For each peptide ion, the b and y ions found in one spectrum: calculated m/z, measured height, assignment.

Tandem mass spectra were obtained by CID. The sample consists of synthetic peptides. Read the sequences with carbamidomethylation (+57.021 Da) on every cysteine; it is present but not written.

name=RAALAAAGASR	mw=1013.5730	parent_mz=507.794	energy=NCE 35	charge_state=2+
| m/e | rel. int. [%] | annotation |
| :--- | :--- | :--- |
| 175.119 | 55 | y1 |
| 228.146 | 10 | b2 |
| 242.156 | 2 | b5^2 |
| 262.151 | 4 | y2 |
| 299.183 | 10 | b3 |
| 313.193 | 13 | b7^2 |
| 333.188 | 6 | y3 |
| 341.703 | 11 | b8^2 |
| 377.222 | 5 | b9^2 |
| 390.210 | 15 | y4 |
| 394.225 | 7 | y9^2 |
| 412.267 | 13 | b4 |
| 420.738 | 14 | b10^2 |
| 429.743 | 6 | y10^2 |
| 461.247 | 16 | y5 |
| 483.304 | 42 | b5 |
| 532.284 | 22 | y6 |
| 554.341 | 35 | b6 |
| 603.321 | 33 | y7 |
| 625.378 | 36 | b7 |
| 682.399 | 42 | b8 |
| 716.405 | 20 | y8 |
| 753.437 | 65 | b9 |
| 787.442 | 49 | y9 |
| 840.469 | 94 | b10 |
| 858.479 | 100 | y10 |

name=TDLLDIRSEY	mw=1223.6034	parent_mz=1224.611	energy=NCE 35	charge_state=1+
| m/e | rel. int. [%] | annotation |
| :--- | :--- | :--- |
| 554.257 | 3 | y4 |
| 558.277 | 2 | b5 |
| 667.341 | 100 | y5 |
| 782.368 | 3 | y6 |
| 827.462 | 9 | b7 |
| 914.494 | 1 | b8 |
| 1008.536 | 90 | y8 |
| 1043.537 | 14 | b9 |

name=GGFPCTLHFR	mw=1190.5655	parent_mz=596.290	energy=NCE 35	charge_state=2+
| m/e | rel. int. [%] | annotation |
| :--- | :--- | :--- |
| 262.119 | 2 | b3 |
| 322.187 | 5 | y2 |
| 417.208 | 1 | y6^2 |
| 459.246 | 7 | y3 |
| 465.734 | 100 | y7^2 |
| 539.269 | 12 | y8^2 |
| 567.779 | 4 | y9^2 |
| 572.330 | 4 | y4 |
| 673.378 | 6 | y5 |
| 733.334 | 2 | b7 |
| 833.409 | 4 | y6 |
| 870.393 | 5 | b8 |
| 930.461 | 18 | y7 |
| 1017.461 | 2 | b9 |

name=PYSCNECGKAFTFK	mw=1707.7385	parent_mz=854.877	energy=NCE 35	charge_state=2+
| m/e | rel. int. [%] | annotation |
| :--- | :--- | :--- |
| 261.123 | 6 | b2 |
| 294.181 | 5 | y2 |
| 348.155 | 5 | b3 |
| 395.229 | 12 | y3 |
| 399.729 | 1 | y7^2 |
| 508.186 | 4 | b4 |
| 542.297 | 13 | y4 |
| 544.266 | 1 | y9^2 |
| 548.713 | 1 | b9^2 |
| 584.232 | 1 | b10^2 |
| 601.287 | 4 | y10^2 |
| 613.334 | 19 | y5 |
| 622.229 | 3 | b5 |
| 657.766 | 1 | b11^2 |
| 681.302 | 8 | y11^2 |
| 708.290 | 5 | b12^2 |
| 724.818 | 100 | y12^2 |
| 741.429 | 5 | y6 |
| 751.272 | 10 | b6 |
| 781.824 | 6 | b13^2 |
| 798.451 | 15 | y7 |
| 806.350 | 17 | y13^2 |
| 911.302 | 5 | b7 |
| 958.482 | 23 | y8 |
| 968.324 | 2 | b8 |
| 1087.524 | 8 | y9 |
| 1096.419 | 13 | b9 |
| 1167.456 | 8 | b10 |
| 1201.567 | 12 | y10 |
| 1314.524 | 13 | b11 |
| 1361.598 | 8 | y11 |
| 1415.572 | 10 | b12 |
| 1448.630 | 13 | y12 |
| 1562.640 | 2 | b13 |
| 1611.693 | 2 | y13 |

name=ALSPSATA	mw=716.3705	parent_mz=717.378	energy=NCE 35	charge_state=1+
| m/e | rel. int. [%] | annotation |
| :--- | :--- | :--- |
| 446.225 | 100 | y5 |
| 456.245 | 2 | b5 |
| 527.282 | 38 | b6 |
| 533.257 | 36 | y6 |
| 628.330 | 39 | b7 |
| 646.341 | 5 | y7 |

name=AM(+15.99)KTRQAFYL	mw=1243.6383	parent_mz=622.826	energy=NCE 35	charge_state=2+
| m/e | rel. int. [%] | annotation |
| :--- | :--- | :--- |
| 219.080 | 5 | b2 |
| 295.165 | 20 | y2 |
| 347.175 | 2 | b3 |
| 366.695 | 3 | b6^2 |
| 402.213 | 3 | b7^2 |
| 442.234 | 3 | y3 |
| 448.222 | 6 | b4 |
| 475.747 | 29 | b8^2 |
| 513.271 | 12 | y4 |
| 557.279 | 100 | b9^2 |
| 587.308 | 4 | y9^2 |
| 604.324 | 14 | b5 |
| 732.382 | 12 | b6 |
| 797.430 | 5 | y6 |
| 803.419 | 14 | b7 |
| 898.478 | 12 | y7 |
| 950.488 | 33 | b8 |
| 1026.573 | 9 | y8 |

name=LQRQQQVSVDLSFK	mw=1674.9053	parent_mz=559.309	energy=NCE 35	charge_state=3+
| m/e | rel. int. [%] | annotation |
| :--- | :--- | :--- |
| 242.150 | 7 | b2 |
| 294.181 | 1 | y2 |
| 305.166 | 1 | y5^2 |
| 327.688 | 9 | b5^2 |
| 381.213 | 4 | y3 |
| 391.717 | 25 | b6^2 |
| 398.251 | 6 | b3 |
| 441.251 | 31 | b7^2 |
| 447.750 | 2 | y8^2 |
| 484.767 | 12 | b8^2 |
| 494.297 | 11 | y4 |
| 511.779 | 2 | y9^2 |
| 526.310 | 8 | b4 |
| 534.301 | 4 | b9^2 |
| 591.815 | 8 | b10^2 |
| 609.324 | 17 | y5 |
| 639.838 | 1 | y11^2 |
| 648.357 | 2 | b11^2 |
| 654.368 | 8 | b5 |
| 708.393 | 25 | y6 |
| 717.889 | 53 | y12^2 |
| 765.407 | 2 | b13^2 |
| 782.427 | 17 | b6 |
| 795.425 | 100 | y7 |
| 881.495 | 2 | b7 |
| 894.493 | 30 | y8 |
| 1022.552 | 4 | y9 |